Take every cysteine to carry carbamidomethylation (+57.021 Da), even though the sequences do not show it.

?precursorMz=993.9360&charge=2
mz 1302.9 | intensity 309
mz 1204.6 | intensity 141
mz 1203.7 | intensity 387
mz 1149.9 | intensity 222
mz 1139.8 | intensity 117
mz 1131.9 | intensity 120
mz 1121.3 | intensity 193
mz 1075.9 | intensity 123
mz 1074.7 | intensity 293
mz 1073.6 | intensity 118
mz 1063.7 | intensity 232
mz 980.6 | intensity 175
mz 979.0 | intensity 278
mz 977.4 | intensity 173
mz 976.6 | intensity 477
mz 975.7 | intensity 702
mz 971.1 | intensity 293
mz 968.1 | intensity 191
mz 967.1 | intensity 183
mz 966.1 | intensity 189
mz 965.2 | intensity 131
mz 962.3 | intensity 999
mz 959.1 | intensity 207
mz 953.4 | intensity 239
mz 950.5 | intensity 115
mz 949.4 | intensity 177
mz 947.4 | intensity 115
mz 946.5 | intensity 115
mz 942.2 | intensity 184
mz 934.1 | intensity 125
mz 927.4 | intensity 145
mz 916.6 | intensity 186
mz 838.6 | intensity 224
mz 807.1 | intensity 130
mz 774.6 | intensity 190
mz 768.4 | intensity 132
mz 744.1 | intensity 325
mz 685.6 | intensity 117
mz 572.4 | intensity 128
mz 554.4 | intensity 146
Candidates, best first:
1. [-17.0265]-QNGMSALVEVHNGTEM[+15.9949]DR (prob. 90%)
Modified residues: cyclisation to pyroglutamate on the N-terminus and oxidation on M16
Chemical formula: C79H127N25O31S2
Calculated mass: 1985.8571 Da
Mass error: +0.2 ppm
Intensity explained: 40%
Precursor neutral mass: 1985.857 Da
Ion assignments: 838.6 is y7, 975.7 is y8, 1074.7 is y9, 1203.7 is y10, 1302.9 is y11, 744.1 is y13++, 572.4 is b6, 685.6 is b7, 1149.9 is b11, 554.4 is b6-H2O, 976.6 is y8 iso1, 1075.9 is y9 iso1, 1204.6 is y10 iso1

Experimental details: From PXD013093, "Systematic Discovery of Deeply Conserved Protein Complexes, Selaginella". The sample was prepared from Selaginella moellendorffii. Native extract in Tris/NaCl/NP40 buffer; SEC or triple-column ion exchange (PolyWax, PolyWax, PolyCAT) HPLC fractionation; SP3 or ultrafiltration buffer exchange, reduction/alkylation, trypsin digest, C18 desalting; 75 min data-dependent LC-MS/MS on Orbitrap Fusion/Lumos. Proteolytic enzyme: trypsin. Measurements were performed with Orbitrap Fusion Lumos as the instrument. MS2 resolution: low (0.5 m/z tolerance).